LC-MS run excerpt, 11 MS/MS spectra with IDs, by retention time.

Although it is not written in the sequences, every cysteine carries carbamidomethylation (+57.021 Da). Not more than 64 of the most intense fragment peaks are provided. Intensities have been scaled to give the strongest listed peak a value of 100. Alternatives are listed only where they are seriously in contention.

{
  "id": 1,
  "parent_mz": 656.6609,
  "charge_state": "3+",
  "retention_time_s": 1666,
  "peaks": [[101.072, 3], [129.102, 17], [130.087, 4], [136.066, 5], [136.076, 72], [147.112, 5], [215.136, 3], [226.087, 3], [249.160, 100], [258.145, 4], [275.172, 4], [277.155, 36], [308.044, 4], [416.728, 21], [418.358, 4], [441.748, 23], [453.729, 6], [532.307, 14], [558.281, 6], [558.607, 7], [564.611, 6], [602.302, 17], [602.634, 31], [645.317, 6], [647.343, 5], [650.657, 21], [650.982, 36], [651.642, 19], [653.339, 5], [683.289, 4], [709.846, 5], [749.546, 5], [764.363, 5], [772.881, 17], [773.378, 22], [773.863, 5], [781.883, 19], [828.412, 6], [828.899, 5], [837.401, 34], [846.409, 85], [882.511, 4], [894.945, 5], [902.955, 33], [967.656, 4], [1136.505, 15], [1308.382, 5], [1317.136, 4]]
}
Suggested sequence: YLEEQKTEN[+0.9840]GKDKEQK (0.98)
Mass error: +6.3 ppm | Intensity explained: 82% | Protein: Thyroid hormone receptor-associated protein 3 (THRAP3, Q9Y2W1) | Neutral mass: 1966.961 Da
Fragment annotation:
- y1, 147.112
- y2, 275.172
- y4, 532.307
- y5, 647.343
- y7++, 416.728
- y11++, 653.339
- y13++, 781.883
- y14++, 846.409
- y14+++, 564.611
- y15++, 902.955
- y15+++, 602.302
- b2, 277.155
- b9, 1136.505
- y1-H2O, 129.102
- y1-NH3, 130.087
- y2-NH3, 258.145
- y13-H2O++, 772.881
- y14-H2O++, 837.401
- b6-H2O, 773.378
- b13-H2O++, 773.863
- a2, 249.160
- prec-H2O+++, 650.657
- prec-NH3+++, 650.982
- imm. Q, 101.072
- imm. Y, 136.076
- y15+++ M+1, 602.634

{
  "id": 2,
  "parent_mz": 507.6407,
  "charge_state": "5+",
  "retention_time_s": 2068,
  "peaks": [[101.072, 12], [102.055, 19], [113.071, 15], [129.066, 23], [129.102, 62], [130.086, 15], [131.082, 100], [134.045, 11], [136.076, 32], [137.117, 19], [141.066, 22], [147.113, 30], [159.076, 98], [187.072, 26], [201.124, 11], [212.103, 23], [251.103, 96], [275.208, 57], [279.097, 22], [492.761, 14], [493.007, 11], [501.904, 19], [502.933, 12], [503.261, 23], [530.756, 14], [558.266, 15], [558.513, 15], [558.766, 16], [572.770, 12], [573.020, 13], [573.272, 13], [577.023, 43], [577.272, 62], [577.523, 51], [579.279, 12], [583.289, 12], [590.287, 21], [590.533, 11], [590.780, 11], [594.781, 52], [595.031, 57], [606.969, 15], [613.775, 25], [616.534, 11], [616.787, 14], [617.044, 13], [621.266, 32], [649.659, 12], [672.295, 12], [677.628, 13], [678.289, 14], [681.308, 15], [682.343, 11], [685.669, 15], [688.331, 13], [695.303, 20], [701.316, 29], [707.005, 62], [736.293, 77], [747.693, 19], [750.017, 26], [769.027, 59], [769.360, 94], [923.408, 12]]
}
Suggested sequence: ASAGEGDQAHREQGKEQAM[+15.9949]FDKK (0.90)
Mass error: +2.2 ppm | Intensity explained: 40% | Protein: Synemin (SYNM, O15061) | Neutral mass: 2533.167 Da
Fragment annotation:
- y1, 147.113
- y2, 275.208
- y14+++, 583.289
- y15+++, 606.969
- y16+++, 649.659
- y18+++, 707.005
- y19+++, 750.017
- y20+++, 769.027
- b2, 159.076
- y1-H2O, 129.102
- y1-NH3, 130.086
- b2-H2O, 141.066
- b3-H2O, 212.103
- a2, 131.082
- imm. Q, 101.072
- imm. E, 102.055
- y20+++ M+1, 769.360

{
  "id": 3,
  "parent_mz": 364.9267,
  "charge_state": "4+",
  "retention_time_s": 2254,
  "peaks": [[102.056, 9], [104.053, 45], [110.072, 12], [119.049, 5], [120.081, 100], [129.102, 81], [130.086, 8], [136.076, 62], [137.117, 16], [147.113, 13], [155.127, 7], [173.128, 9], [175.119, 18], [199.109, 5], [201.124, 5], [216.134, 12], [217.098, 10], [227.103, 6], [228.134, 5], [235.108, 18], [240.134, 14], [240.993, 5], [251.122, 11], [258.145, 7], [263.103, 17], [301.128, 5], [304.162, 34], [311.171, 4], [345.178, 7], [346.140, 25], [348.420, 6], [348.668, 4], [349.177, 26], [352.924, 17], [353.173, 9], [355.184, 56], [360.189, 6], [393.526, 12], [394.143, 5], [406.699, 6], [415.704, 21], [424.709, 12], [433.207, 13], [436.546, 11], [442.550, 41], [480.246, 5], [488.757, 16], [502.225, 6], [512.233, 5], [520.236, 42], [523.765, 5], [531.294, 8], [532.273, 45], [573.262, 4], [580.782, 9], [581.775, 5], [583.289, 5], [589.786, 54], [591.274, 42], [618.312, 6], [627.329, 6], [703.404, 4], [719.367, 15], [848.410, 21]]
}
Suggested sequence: MFDSKEKASEER (0.99)
Mass error: +7.7 ppm | Intensity explained: 64% | Protein: Synemin (SYNM, O15061) | Neutral mass: 1455.678 Da
Fragment annotation:
- y1, 175.119
- y2, 304.162
- y3, 433.207
- y4, 520.236
- y5, 591.274
- y6, 719.367
- y6++, 360.189
- y7, 848.410
- y7++, 424.709
- y8++, 488.757
- y9++, 532.273
- y9+++, 355.184
- y10++, 589.786
- y10+++, 393.526
- y11+++, 442.550
- b3, 394.143
- y4-H2O, 502.225
- y5-H2O, 573.262
- y7-H2O++, 415.704
- y8-NH3++, 480.246
- y9-NH3++, 523.765
- y10-H2O++, 580.782
- a2, 251.122
- internal SK, 216.134
- internal FD-CO, 235.108
- internal KE-H2O, 240.134
- internal KE, 258.145
- internal FD, 263.103
- internal SKE, 345.178
- imm. E, 102.056
- imm. M, 104.053
- imm. F, 120.081

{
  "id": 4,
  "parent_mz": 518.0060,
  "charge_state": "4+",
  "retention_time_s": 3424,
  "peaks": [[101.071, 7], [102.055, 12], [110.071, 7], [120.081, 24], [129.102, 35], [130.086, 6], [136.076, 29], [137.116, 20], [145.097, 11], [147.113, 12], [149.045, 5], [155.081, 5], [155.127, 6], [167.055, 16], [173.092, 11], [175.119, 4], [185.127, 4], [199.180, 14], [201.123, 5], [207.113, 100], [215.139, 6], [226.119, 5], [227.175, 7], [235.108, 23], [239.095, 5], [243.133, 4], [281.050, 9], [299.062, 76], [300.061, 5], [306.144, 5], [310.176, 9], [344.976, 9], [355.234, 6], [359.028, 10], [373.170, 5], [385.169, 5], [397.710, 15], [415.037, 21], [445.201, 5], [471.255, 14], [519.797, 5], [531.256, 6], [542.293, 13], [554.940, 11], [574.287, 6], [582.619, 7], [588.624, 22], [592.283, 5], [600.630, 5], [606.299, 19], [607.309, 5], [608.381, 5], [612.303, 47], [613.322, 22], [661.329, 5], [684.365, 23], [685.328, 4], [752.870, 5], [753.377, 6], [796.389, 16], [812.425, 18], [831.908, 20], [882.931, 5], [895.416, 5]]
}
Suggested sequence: SFATASHRN[+0.9840]TEEEGLKYK (0.99)
Mass error: +4.2 ppm | Intensity explained: 52% | Protein: Bcl-2-associated transcription factor 1 (BCLAF1, Q9NYF8) | Neutral mass: 2067.995 Da
Fragment annotation:
- y1, 147.113
- y2, 310.176
- y5, 608.381
- y10++, 606.299
- y12++, 752.870
- y13++, 796.389
- y13+++, 531.256
- y14++, 831.908
- y14+++, 554.940
- y15+++, 588.624
- y16+++, 612.303
- y17+++, 661.329
- b2, 235.108
- b3, 306.144
- y1-H2O, 129.102
- y1-NH3, 130.086
- a2, 207.113
- internal AT-CO, 145.097
- internal AT-H2O, 155.081
- internal AT, 173.092
- imm. E, 102.055
- imm. H, 110.071
- imm. F, 120.081
- imm. Y, 136.076
- y12++ M+1, 753.377

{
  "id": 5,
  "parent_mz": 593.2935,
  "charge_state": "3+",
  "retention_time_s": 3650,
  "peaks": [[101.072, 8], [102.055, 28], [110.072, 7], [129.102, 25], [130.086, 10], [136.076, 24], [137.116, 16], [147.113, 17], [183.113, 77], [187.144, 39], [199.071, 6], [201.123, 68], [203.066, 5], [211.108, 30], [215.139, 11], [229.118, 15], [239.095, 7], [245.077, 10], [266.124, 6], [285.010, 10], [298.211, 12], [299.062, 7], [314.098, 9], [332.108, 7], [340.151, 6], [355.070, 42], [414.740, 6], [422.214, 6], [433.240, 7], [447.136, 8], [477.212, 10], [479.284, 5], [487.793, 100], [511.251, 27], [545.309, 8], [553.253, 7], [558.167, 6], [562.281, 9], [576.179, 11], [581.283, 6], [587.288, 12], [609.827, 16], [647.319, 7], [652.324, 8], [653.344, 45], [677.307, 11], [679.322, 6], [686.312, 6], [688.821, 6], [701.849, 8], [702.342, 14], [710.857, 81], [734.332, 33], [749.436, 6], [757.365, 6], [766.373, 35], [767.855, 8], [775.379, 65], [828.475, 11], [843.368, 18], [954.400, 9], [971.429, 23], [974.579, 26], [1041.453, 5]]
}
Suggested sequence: EVEN[+0.9840]SEDPKFREAVK (0.99)
Mass error: +3.2 ppm | Intensity explained: 56% | Protein: Vinculin (VCL, P18206) | Neutral mass: 1776.859 Da
Fragment annotation:
- y1, 147.113
- y6, 749.436
- y8, 974.579
- y8++, 487.793
- y9++, 545.309
- y10++, 609.827
- y11++, 653.344
- y12++, 710.857
- y13++, 775.379
- b2, 229.118
- y1-H2O, 129.102
- y1-NH3, 130.086
- y8-NH3++, 479.284
- y12-H2O++, 701.849
- y12-NH3++, 702.342
- y13-H2O++, 766.373
- b2-H2O, 211.108
- b3-H2O, 340.151
- a1, 102.055
- a2, 201.123
- prec-H2O+++, 587.288
- internal N[+0.9840]S, 203.066
- internal EN[+0.9840], 245.077
- internal EN[+0.9840]S-H2O, 314.098
- internal EN[+0.9840]S, 332.108
- internal N[+0.9840]SED, 447.136
Further peaks fit a co-eluting peptide: HQGVMVGM[+15.9949]GQKDSYVGDEAQSK (4+), giving b2 266.124, b4 422.214, y4 433.240, b5 553.253, y5 562.281, b6 652.324, y6 677.307, y7 734.332

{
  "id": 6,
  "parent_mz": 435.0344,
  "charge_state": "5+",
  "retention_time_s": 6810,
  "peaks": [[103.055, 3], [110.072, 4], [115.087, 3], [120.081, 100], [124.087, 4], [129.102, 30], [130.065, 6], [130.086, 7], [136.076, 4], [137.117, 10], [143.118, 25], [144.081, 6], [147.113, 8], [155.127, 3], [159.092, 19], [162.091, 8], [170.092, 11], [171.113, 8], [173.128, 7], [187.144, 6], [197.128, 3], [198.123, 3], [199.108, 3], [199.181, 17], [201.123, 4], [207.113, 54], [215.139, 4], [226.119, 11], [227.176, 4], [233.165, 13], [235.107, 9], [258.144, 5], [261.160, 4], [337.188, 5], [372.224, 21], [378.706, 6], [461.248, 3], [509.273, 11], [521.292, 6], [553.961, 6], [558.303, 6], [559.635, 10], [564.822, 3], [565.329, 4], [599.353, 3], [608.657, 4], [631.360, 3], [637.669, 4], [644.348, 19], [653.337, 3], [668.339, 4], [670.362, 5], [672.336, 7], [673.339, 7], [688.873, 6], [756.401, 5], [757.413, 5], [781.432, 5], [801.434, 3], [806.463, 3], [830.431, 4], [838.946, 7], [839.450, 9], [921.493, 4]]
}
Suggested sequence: IFSFDGKDVLRHPTWPQK (0.99)
Mass error: +1.5 ppm | Intensity explained: 63% | Protein: Collagen alpha-1(XVIII) chain (COL18A1, P39060) | Neutral mass: 2170.136 Da
Fragment annotation:
- y1, 147.113
- y3, 372.224
- y4, 558.303
- y6, 756.401
- y6++, 378.706
- y10++, 631.360
- y11++, 688.873
- y13++, 781.432
- y13+++, 521.292
- y14++, 838.946
- y14+++, 559.635
- y15+++, 608.657
- y16+++, 637.669
- b2, 261.160
- y1-H2O, 129.102
- y1-NH3, 130.086
- y2-NH3, 258.144
- y14-NH3++, 830.431
- a2, 233.165
- internal PT-CO, 171.113
- internal PQ-CO, 198.123
- internal PT, 199.108
- internal FS-CO, 207.113
- internal PQ, 226.119
- internal FS, 235.107
- imm. H, 110.072
- imm. F, 120.081
- imm. W, 159.092
- y14++ M+1, 839.450

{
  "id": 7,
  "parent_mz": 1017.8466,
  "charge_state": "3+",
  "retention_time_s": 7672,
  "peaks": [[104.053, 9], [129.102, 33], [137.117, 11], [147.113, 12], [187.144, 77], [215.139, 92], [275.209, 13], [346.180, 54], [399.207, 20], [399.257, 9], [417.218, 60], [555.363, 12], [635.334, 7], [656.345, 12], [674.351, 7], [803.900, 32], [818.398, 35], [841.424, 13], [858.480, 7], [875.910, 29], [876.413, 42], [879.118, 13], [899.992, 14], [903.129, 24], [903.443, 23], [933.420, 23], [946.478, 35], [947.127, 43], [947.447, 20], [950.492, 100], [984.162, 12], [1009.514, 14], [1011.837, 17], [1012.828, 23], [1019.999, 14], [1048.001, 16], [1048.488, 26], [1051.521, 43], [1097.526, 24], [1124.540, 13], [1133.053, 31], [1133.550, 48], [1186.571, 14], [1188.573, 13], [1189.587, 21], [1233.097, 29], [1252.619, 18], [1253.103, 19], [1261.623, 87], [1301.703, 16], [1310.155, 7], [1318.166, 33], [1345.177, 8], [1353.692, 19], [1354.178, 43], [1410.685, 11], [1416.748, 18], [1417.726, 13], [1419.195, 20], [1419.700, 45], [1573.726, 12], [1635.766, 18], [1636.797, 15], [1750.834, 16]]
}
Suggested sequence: TLMALGSLAVTKN[+0.9840]DGHYRGDPNWFMKK (0.99)
Mass error: +2.4 ppm | Intensity explained: 74% | Protein: Transgelin (TAGLN, Q01995) | Neutral mass: 3050.518 Da
Fragment annotation:
- y1, 147.113
- y2, 275.209
- y7, 950.492
- y13, 1635.766
- y13++, 818.398
- y14, 1750.834
- y14++, 875.910
- y15++, 933.420
- y17++, 1048.001
- y18++, 1097.526
- y19++, 1133.053
- y20++, 1189.587
- y21++, 1233.097
- y22++, 1261.623
- y23++, 1318.166
- y24++, 1353.692
- y25++, 1419.195
- y26+++, 984.162
- b2, 215.139
- b3, 346.180
- b4, 417.218
- b7, 674.351
- b9, 858.480
- b13, 1301.703
- b14, 1416.748
- b20++, 1051.521
- y1-H2O, 129.102
- y8-NH3, 1048.488
- y19-NH3++, 1124.540
- y22-H2O++, 1252.619
- y22-NH3++, 1253.103
- y24-NH3++, 1345.177
- y25-NH3++, 1410.685
- b4-H2O, 399.207
- b7-H2O, 656.345
- a2, 187.144
- prec-H2O+++, 1011.837
- imm. M, 104.053
- y14++ M+1, 876.413
- y19++ M+1, 1133.550
- y25++ M+1, 1419.700

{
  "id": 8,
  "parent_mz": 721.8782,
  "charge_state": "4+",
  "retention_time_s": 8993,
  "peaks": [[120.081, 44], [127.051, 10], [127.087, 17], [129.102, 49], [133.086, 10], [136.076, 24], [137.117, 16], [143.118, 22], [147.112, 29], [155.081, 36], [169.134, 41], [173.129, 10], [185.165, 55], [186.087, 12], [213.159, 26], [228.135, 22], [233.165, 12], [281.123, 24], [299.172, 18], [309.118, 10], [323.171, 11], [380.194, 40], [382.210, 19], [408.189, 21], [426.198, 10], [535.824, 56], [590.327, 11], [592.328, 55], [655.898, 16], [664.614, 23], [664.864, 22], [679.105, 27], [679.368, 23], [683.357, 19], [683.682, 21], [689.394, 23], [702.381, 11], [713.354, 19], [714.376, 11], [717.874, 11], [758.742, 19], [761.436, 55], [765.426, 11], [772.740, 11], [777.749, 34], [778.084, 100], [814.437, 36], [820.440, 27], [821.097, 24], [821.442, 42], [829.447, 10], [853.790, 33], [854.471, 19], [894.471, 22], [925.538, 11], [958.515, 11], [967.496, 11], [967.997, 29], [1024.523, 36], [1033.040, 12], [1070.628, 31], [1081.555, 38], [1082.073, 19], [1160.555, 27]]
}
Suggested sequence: GDGPVQGIINFEQKESN[+0.9840]GPVKVWGSIK (0.85)
Mass error: +2.4 ppm | Intensity explained: 31% | Protein: Superoxide dismutase [Cu-Zn] (SOD1, P00441) | Neutral mass: 2883.484 Da
Fragment annotation:
- y1, 147.112
- y5, 590.327
- y6, 689.394
- y10, 1070.628
- y10++, 535.824
- y14++, 765.426
- y15++, 829.447
- y17++, 967.496
- y18++, 1024.523
- y18+++, 683.357
- y20+++, 758.742
- y21+++, 777.749
- y22+++, 820.440
- b5, 426.198
- y1-H2O, 129.102
- y17-H2O++, 958.515
- b4-H2O, 309.118
- b5-H2O, 408.189
- internal QGI, 299.172
- internal GPVQ, 382.210
- imm. F, 120.081

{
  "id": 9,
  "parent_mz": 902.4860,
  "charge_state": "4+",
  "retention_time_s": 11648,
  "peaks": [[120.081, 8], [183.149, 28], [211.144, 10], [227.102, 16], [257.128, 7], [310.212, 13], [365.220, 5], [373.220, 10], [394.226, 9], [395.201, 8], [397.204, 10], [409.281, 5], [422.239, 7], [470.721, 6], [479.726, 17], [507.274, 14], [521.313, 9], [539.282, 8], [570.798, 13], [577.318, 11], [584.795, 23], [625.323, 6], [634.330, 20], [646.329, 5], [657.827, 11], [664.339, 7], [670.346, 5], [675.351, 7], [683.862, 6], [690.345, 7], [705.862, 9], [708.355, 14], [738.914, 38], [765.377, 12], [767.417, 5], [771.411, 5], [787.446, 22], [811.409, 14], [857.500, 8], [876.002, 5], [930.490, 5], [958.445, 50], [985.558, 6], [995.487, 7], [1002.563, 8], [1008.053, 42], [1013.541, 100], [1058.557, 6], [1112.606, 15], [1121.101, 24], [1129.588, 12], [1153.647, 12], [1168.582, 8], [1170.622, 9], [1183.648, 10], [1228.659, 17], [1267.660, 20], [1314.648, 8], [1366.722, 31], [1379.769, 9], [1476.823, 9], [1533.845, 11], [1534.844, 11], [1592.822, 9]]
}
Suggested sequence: HASVPATFM[+15.9949]PIVVPEPPTSVGPPVAVPEPIGFPTR (0.99)
Mass error: +5.3 ppm | Intensity explained: 74% | Protein: Rho guanine nucleotide exchange factor 17 (ARHGEF17, Q96PE2) | Neutral mass: 3605.915 Da
Fragment annotation:
- y3, 373.220
- y7, 787.446
- y7++, 394.226
- y9, 1013.541
- y9++, 507.274
- y10, 1112.606
- y11, 1183.648
- y13, 1379.769
- y14, 1476.823
- y14++, 738.914
- y15, 1533.845
- y20++, 1008.053
- y22++, 1121.101
- b4, 395.201
- b7, 664.339
- b8, 811.409
- b9, 958.445
- b9++, 479.726
- b11, 1168.582
- b11++, 584.795
- b12, 1267.660
- b12++, 634.330
- b13, 1366.722
- b13++, 683.862
- b15, 1592.822
- b7-H2O, 646.329
- b8-H2O++, 397.204
- b9-H2O++, 470.721
- b12-H2O++, 625.323
- internal PI-CO, 183.149
- internal PI, 211.144
- internal PE, 227.102
- internal PIV, 310.212
- internal PPVA, 365.220
- internal PIVV, 409.281
- internal PPTSVG, 539.282
- imm. F, 120.081
- y15 M+1, 1534.844

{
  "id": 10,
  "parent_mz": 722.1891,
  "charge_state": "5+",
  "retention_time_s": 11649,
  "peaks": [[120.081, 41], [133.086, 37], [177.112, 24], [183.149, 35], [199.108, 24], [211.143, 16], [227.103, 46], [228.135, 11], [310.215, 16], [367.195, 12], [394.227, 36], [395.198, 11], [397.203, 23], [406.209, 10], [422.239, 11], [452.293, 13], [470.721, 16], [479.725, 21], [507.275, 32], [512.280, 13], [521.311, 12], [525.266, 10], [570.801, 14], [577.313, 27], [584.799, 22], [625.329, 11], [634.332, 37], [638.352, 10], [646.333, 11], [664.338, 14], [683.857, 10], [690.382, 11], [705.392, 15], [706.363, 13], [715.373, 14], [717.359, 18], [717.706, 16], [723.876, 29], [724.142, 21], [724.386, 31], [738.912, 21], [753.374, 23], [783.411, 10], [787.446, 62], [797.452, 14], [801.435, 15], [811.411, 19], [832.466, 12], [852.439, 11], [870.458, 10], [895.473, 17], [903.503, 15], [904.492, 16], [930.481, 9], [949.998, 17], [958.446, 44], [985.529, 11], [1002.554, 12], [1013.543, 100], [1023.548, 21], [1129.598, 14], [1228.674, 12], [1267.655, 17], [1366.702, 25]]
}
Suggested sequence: HASVPATFM[+15.9949]PIVVPEPPTSVGPPVAVPEPIGFPTR (0.90)
Mass error: +3.7 ppm | Intensity explained: 58% | Protein: Rho guanine nucleotide exchange factor 17 (ARHGEF17, Q96PE2) | Neutral mass: 3605.909 Da
Fragment annotation:
- y5, 577.313
- y6, 690.382
- y7, 787.446
- y7++, 394.227
- y9, 1013.543
- y9++, 507.275
- y14++, 738.912
- b4, 395.198
- b7, 664.338
- b8, 811.411
- b8++, 406.209
- b9, 958.446
- b9++, 479.725
- b11++, 584.799
- b12, 1267.655
- b12++, 634.332
- b13, 1366.702
- b13++, 683.857
- b7-H2O, 646.333
- b8-H2O++, 397.203
- b9-H2O++, 470.721
- b12-H2O++, 625.329
- a8, 783.411
- internal PI-CO, 183.149
- internal PT, 199.108
- internal PI, 211.143
- internal PE, 227.103
- internal PIV, 310.215
- imm. F, 120.081

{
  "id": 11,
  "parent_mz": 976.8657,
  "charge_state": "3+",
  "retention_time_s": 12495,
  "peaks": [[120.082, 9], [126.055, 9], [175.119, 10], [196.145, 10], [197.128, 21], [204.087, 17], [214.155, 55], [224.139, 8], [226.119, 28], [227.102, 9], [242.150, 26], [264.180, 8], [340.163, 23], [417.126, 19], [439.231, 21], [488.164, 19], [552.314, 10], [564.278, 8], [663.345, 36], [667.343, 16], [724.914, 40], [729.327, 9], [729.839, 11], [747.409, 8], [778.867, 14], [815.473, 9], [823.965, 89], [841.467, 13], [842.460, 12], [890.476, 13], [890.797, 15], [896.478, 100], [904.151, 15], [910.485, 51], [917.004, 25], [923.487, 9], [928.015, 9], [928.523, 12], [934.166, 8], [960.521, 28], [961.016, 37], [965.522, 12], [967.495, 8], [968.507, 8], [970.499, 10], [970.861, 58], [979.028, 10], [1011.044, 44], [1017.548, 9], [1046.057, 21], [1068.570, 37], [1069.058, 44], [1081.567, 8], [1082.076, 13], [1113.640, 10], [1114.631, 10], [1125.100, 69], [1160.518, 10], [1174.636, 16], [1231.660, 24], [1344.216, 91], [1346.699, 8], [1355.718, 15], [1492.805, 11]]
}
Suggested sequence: QLPQNVLDTSWPTPPPALREASELLR (0.90)
Mass error: +8.5 ppm | Intensity explained: 64% | Protein: Unconventional myosin-Ic (MYO1C, O00159) | Neutral mass: 2927.575 Da
Fragment annotation:
- y1, 175.119
- y13++, 724.914
- y15++, 823.965
- y16++, 917.004
- y17++, 960.521
- y18++, 1011.044
- y19++, 1068.570
- y20++, 1125.100
- y21++, 1174.636
- y22++, 1231.660
- y24++, 1344.216
- y24+++, 896.478
- b2, 242.150
- b2-H2O, 224.139
- b5-NH3, 564.278
- b6-NH3, 663.345
- b8-H2O, 890.476
- a2, 214.155
- prec-H2O+++, 970.861
- internal PQ, 226.119
- internal PQN, 340.163
- internal PQNV, 439.231
- internal PQNVL, 552.314
- internal PQNVLD, 667.343
- y17++ M+1, 961.016

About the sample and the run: The biological source of the sample is Homo sapiens. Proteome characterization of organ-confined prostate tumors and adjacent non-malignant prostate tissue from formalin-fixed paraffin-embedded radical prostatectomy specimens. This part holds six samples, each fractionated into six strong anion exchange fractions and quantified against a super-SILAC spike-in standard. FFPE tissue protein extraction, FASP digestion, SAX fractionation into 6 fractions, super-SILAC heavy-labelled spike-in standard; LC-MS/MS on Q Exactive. Sample conditions: material: prostate tissue, FFPE radical prostatectomy; extract: whole cell protein extract, FASP digest; method: super-SILAC spike-in, SAX fractionation, Q Exactive. The digest was prepared with trypsin. Tandem mass spectra were obtained by HCD.